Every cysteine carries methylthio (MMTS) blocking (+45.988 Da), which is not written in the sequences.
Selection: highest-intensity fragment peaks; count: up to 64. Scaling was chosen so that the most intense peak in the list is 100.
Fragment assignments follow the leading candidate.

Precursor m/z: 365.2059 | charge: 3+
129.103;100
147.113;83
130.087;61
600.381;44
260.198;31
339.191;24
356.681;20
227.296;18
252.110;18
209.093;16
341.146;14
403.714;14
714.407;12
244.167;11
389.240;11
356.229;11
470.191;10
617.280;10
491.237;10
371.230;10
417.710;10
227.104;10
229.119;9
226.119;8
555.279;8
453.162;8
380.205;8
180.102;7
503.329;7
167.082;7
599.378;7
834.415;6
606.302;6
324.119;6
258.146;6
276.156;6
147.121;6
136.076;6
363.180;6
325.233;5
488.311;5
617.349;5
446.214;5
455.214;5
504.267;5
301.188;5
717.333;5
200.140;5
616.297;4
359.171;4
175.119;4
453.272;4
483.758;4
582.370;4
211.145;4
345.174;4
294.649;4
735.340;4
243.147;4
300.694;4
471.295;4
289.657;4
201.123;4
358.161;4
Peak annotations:
y(1) +K: 147.113
y(2) +L: 260.198
y(3) +E: 389.240
y(4) +V: 488.311
y(5) +E: 617.349
y(6) +P: 714.407
b(2) +HN: 252.110
b(3) +K: 380.205
b(5) +PE: 606.302
b(7) +VE: 834.415
b(7)^2+: 417.710
y(1)-H2O: 129.103
y(1)-NH3: 130.087
y(3)-H2O: 371.230
b(3)-NH3: 363.180
b(5)-H2O^2+: 294.649
int EVE: 358.161
int PEVE: 455.214
Best hit: HNKPEVELK
How sure: 0.99
PTMs: none
Calculated mass: 1092.5928 Da
Explained intensity: 50%
Backbone bonds with an ion: 7 of 8
Stretches of unproven order: H1-N2

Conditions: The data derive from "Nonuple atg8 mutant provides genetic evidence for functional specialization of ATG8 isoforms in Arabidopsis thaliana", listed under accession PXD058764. Origin (species): Arabidopsis thaliana. The sample: strain: Col-0; material: seedlings, 7-day-old; extract: streptavidin pull-down of biotinylated proteins, on-bead trypsin digest. The proteins had been digested by trypsin. Acquired on Orbitrap Exploris 480 with HCD.